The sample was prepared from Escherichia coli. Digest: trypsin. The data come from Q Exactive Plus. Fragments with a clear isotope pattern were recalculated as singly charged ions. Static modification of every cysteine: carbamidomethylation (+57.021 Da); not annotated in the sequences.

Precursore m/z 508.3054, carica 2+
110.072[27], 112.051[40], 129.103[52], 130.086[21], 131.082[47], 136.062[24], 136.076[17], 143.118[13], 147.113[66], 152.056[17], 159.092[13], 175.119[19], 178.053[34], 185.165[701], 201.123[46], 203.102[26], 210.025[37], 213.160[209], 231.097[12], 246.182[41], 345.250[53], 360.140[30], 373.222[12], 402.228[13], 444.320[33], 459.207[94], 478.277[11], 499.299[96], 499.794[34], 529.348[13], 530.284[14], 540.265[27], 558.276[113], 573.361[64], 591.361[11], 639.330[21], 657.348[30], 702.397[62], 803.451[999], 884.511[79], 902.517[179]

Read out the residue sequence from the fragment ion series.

Neutral mass 1014.596 Da (precursor m/z 508.3054, 2+).

y fragments, read from the C-terminus, starting with one water and one proton (19.018):
y1 147.113: +128.095 = K
y2 246.182: +99.069 = V
y3 345.250: +99.068 = V
y4 444.320: +99.070 = V
y5 573.361: +129.041 = E
y6 702.397: +129.036 = E
y7 803.451: +101.054 = T
y8 902.517: +99.066 = V
The gap from the last y ion to the whole peptide (MH+) is 113.09, which corresponds to L/I

The spectrum matches IVTEEVVVK, whose calculated mass is 1014.596 Da. The mass differences alone cannot distinguish L from I.

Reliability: 99%
Interpreted peaks: 129.103 y1-H2O+; 130.086 y1-NH3+; 147.113 y1+; 185.165 a2+; 201.123 internal VT; 203.102 internal TE-CO; 213.160 b2+; 231.097 internal TE; 246.182 y2+; 345.250 y3+; 360.140 internal TEE; 402.228 y7++; 444.320 y4+; 459.207 internal VTEE; 499.299 p-H2O++; 499.794 p-NH3++; 573.361 y5+; 702.397 y6+; 803.451 y7+; 884.511 y8-H2O+; 902.517 y8+